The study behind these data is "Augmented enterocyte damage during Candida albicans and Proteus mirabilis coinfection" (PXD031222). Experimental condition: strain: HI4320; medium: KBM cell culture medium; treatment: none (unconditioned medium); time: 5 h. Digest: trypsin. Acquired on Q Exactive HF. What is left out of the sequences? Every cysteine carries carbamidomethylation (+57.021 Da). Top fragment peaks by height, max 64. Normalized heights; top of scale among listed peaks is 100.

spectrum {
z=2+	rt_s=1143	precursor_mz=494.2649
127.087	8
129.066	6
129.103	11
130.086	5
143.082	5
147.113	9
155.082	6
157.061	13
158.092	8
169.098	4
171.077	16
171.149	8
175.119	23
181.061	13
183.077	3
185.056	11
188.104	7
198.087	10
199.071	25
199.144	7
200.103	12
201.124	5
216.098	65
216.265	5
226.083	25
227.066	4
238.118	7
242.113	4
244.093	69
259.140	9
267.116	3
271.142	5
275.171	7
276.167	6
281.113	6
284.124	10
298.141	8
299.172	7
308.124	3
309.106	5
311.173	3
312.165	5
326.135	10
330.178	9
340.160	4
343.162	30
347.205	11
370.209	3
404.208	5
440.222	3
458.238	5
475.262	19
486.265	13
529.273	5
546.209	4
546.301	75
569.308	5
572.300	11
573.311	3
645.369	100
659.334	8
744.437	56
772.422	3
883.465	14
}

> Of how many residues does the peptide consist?
9 residues in total.

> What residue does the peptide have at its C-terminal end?
R, that is, arginine.

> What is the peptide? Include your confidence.
NEVVAQATR (99%)

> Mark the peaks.
- 645.369: y6
- 546.301: y5
- 244.093: b2
- 216.098: a2
- 744.437: y7
- 343.162: b3
- 226.083: b2-H2O
- 175.119: y1
- 475.262: y4
- 200.103: AQ internal
- 347.205: y3
- 326.135: b3-NH3
- 330.178: y3-NH3
- 259.140: y2-NH3
- 158.092: y1-NH3
- 171.149: VV-CO internal
- 199.144: VV internal
- 299.172: VAQ internal
- 276.167: y2
- 458.238: y4-NH3
- 271.142: AQA internal
- 529.273: y5-NH3
- 227.066: b2-NH3
- 370.209: VAQA internal

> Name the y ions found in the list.
y1, y2, y3, y4, y5, y6 and y7.

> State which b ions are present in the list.
b2 and b3.

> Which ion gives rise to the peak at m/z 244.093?
Ion b2 is the peak at m/z 244.093: the first 2 residues (NE), charge 1+.